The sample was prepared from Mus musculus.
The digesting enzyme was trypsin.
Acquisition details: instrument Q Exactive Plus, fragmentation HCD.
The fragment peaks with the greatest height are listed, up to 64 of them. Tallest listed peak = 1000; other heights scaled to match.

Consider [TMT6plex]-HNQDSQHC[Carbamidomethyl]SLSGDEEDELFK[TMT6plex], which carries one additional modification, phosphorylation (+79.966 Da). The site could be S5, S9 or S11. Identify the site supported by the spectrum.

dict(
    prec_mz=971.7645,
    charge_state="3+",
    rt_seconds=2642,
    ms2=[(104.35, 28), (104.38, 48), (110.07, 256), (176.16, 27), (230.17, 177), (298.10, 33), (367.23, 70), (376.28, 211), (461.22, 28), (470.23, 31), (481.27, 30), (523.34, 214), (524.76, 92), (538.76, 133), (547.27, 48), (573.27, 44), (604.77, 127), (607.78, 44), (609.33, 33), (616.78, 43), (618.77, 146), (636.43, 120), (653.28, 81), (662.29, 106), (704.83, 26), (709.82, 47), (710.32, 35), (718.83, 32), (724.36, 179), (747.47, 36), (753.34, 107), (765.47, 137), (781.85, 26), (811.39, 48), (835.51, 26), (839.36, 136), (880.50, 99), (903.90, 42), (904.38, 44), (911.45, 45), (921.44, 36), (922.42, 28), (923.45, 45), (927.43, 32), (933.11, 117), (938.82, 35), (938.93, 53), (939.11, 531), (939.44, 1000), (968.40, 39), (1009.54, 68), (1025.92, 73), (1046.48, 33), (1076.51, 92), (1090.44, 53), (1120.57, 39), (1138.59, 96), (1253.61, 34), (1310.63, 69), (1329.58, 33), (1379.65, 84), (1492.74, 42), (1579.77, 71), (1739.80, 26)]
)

Modification site S11, peptide [TMT6plex]-HNQDSQHC[Carbamidomethyl]SLS[Phospho]GDEEDELFK[TMT6plex]. Localization to S11 is in line with b(9) 2+ at 662.29 and b(10) 2+ at 718.83; localization to S9 is not. b(7) 2+ at 538.76, b(8) 2+ at 618.77 and b(9) 2+ at 662.29 will fit S11 but will not fit S5.

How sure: 0.90
Close rivals: [TMT6plex]-HNQDSQHC[Carbamidomethyl]S[Phospho]LSGDEEDELFK[TMT6plex] - 0.10
Marked peaks under the best match: H immonium at 110.07; whole tag at 230.17; int. HC[Carbamidomethyl] at 298.10; b(1) at 367.23; y(1) at 376.28; b(6)-H2O 2+ at 461.22; b(6) 2+ at 470.23; b(2) at 481.27; y(2) at 523.34; b(7) 2+ at 538.76; b(3) at 609.33; b(8) 2+ at 618.77; y(3) at 636.43; b(9)-H2O 2+ at 653.28; b(9) 2+ at 662.29; b(10)-H2O 2+ at 709.82; b(10)-NH3 2+ at 710.32; b(10) 2+ at 718.83; b(4) at 724.36; b(11)-H3PO4 2+ at 753.34; y(4) at 765.47; b(12)-H3PO4 2+ at 781.85; b(5) at 811.39; y(5) at 880.50; a(6) at 911.45; b(6)-H2O at 921.44; b(6)-NH3 at 922.42; y(14)-H3PO4 2+ at 938.93; parent-H3PO4 3+ at 939.11; b(6) at 939.44; b(15)-H3PO4 2+ at 968.40; y(6) at 1009.54; b(16)-H3PO4 2+ at 1025.92; y(16)-H3PO4 2+ at 1046.48; b(7) at 1076.51; b(17)-H3PO4 2+ at 1090.44; y(7)-H2O at 1120.57; y(7) at 1138.59; y(8) at 1253.61; y(9) at 1310.63; y(10)-H3PO4 at 1379.65; y(11)-H3PO4 at 1492.74; y(12)-H3PO4 at 1579.77; y(13)-H3PO4 at 1739.80